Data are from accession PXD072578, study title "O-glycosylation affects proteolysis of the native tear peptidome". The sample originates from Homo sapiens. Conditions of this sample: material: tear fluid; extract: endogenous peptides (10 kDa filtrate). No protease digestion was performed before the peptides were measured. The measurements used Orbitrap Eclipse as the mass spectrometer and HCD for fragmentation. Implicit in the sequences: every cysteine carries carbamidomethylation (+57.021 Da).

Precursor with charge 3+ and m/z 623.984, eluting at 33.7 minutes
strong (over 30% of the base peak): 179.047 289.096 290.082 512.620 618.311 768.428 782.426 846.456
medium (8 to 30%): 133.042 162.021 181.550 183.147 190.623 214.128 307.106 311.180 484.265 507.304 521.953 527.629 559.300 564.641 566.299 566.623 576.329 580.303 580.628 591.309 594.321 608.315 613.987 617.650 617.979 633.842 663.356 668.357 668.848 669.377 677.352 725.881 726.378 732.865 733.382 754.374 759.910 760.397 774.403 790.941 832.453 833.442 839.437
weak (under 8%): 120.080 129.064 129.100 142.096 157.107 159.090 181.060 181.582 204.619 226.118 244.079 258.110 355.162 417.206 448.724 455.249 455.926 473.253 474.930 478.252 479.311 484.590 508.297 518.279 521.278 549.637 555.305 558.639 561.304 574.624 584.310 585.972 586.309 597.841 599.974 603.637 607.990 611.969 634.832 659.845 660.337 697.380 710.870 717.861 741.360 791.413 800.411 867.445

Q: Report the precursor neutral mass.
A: Applying (m/z − 1.00728) × 3 yields 1868.930 Da.

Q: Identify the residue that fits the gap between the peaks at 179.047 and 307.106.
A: Taking the difference yields 128.059, in agreement with glutamine (Q), residue mass 128.059.

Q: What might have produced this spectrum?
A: RGPPVSCIKRDSPIQC (very high, 99%)

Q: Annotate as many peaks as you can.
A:
133.042 imm. C(cam)
179.047 y1
204.619 b4++
214.128 b2
289.096 y2-H2O
290.082 y2-NH3
307.106 y2
311.180 b3
479.311 a5
507.304 b5
576.329 b10++
617.979 p-H2O+++
618.311 p-NH3+++
633.842 b11++
668.357 b12-H2O++
668.848 b12-NH3++
677.352 b12++
725.881 b13++
726.378 b13++ isotope
754.374 b7
782.426 b14++
846.456 b15++
867.445 b8

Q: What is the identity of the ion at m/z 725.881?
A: At m/z 725.881 the ion is b13++, which denotes the first 13 residues (RGPPVSCIKRDSP), charge 2+.